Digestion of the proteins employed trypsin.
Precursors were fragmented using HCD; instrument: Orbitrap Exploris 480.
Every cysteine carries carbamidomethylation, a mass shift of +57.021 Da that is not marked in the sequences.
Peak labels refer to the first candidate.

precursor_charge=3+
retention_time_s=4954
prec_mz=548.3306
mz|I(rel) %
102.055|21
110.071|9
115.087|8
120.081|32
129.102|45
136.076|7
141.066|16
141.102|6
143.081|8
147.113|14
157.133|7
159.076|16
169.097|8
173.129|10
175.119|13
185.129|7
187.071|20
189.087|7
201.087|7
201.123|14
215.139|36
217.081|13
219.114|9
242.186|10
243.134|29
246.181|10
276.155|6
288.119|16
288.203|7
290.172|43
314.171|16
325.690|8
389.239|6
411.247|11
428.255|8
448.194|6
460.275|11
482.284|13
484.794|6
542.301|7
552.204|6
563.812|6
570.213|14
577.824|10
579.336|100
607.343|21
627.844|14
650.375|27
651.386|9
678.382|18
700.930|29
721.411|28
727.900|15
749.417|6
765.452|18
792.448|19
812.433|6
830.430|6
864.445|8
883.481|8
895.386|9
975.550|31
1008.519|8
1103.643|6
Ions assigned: imm E 102.055, imm F 120.081, y1-H2O 129.102, y1 147.113, a2 215.139, b2 243.134, y2 246.181, b3 314.171, y12^2+ 700.930, y13^2+ 765.452, y8 975.550, y9 1103.643
Top candidate: IEAIIKPFKLDEVK - near certain
Error: -0.3 ppm | Intensity explained: 29% | Observed mass: 1641.970 Da | Order not fixed by the main ion series: P7-E12
Further peaks fit a co-eluting peptide: M(ox)VKEFEDAAFALEK (3+, m/z 548.60): y2 276.155, y3 389.239, y4 460.275, y5 607.343, y6 678.382, y7 749.417, y8 864.445, b7 895.386